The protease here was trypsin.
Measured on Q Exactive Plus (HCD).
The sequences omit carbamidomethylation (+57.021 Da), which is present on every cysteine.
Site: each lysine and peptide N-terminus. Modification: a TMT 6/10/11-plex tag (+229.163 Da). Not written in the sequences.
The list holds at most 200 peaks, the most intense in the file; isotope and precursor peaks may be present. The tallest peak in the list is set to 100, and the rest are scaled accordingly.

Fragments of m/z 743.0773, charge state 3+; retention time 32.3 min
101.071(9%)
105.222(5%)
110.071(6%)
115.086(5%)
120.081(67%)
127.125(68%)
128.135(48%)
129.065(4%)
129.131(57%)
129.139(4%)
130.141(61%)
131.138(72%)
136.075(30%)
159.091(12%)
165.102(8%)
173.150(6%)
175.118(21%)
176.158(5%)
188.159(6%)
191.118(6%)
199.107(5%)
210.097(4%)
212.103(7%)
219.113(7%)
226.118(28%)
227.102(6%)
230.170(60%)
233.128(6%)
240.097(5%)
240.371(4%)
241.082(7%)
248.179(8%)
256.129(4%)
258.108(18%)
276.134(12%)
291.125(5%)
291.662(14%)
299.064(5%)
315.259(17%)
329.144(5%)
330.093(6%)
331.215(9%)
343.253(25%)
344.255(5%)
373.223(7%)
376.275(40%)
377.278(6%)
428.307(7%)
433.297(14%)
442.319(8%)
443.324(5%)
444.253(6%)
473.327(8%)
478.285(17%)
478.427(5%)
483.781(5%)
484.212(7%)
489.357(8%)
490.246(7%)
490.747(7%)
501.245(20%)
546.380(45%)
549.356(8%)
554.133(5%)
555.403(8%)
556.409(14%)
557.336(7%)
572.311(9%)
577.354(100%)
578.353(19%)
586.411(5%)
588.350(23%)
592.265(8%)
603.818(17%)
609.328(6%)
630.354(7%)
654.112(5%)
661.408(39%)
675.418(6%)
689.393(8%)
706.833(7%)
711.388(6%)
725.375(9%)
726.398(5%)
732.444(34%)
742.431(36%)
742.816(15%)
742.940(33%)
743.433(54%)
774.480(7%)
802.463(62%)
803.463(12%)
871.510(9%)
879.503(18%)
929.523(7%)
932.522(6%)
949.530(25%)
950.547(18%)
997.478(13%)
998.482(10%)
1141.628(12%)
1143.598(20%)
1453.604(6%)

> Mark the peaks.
[(489.357, "y2 +KL"), (546.380, "y3 +G"), (661.408, "y4 +N[+0.9840]"), (732.444, "y5 +A"), (879.503, "y6 +F"), (950.547, "y7 +A"), (331.215, "b1 +T"), (478.285, "b2 +F"), (577.354, "b3 +V"), (802.463, "b5 +PQ"), (949.530, "b6 +F"), (549.356, "a3"), (329.144, "int(QEA)"), (501.245, "int(PQFQ)"), (101.071, "imm(Q)"), (120.081, "imm(F)"), (230.170, "tag ion"), (127.125, "reporter ion"), (128.135, "reporter ion"), (129.131, "reporter ion"), (129.139, "reporter ion"), (130.141, "reporter ion"), (131.138, "reporter ion"), (578.353, "b3 isotope"), (803.463, "b5 isotope")]

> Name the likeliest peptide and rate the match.
  TFVPQFQEAAFAN[+0.9840]GKL, confident

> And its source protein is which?
BRISC and BRCA1-A complex member 2 (BABAM2, Q5ZML0), residues 368 to 383; it is shared, with other genes numbering 1.

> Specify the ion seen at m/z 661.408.
The peak at m/z 661.408 is y4: the last 4 residues (NGKL), charge 1+.

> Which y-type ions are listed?
y2, y3, y4, y5, y6 and y7.

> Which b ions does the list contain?
b1, b2, b3, b5 and b6.